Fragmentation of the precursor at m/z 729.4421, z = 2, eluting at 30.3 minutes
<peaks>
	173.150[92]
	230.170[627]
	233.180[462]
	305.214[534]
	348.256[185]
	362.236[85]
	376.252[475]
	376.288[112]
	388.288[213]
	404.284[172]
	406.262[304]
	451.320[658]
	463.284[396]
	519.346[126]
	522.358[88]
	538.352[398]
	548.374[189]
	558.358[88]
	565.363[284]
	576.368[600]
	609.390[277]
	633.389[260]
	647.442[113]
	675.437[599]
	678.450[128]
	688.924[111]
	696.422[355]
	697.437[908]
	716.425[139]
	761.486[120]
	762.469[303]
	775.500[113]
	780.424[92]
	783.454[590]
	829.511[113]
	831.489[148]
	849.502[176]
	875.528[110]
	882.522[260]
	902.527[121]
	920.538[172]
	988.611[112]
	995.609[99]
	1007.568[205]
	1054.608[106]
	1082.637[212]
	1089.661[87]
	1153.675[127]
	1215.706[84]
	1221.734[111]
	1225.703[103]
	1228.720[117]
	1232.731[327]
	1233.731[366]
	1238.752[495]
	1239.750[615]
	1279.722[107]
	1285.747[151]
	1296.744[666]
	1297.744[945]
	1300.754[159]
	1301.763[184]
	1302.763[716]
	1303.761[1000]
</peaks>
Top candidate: [TMTpro]-ASLVSSASK[TMTpro]
Certainty: 99%
Modifications: a TMTpro tag on the N-terminus and a TMTpro tag on K9
Calculated monoisotopic mass: 1456.8746 Da
Mass error: -3.4 ppm
Bond coverage: 8 of 8
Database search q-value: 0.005
From protein: Claspin (CLSPN, Q9HAW4)
Organism: Homo sapiens
Explained peaks: tag ion (305.21), a1 (348.26), b1 (376.25), y1 (451.32), b2 (463.28), y2 (538.35), a3 (548.37), b3-18 (558.36), b3 (576.37), y3 (609.39), a4 (647.44), b4 (675.44), y4 (696.42), b5 (762.47), y5 (783.45), b6-18 (831.49), b6 (849.50), y6 (882.52), b7-18 (902.53), b7 (920.54), y7 (995.61), b8 (1007.57), y8 (1082.64)

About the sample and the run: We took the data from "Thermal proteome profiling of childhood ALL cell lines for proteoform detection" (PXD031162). The sample comes from Homo sapiens. Sample conditions: material: cells; health: childhood B cell precursor acute lymphoblastic leukemia; extract: soluble protein after heat treatment; fraction: 56. The digest was prepared with trypsin. The spectra come from Q Exactive HF, and fragmentation was by HCD.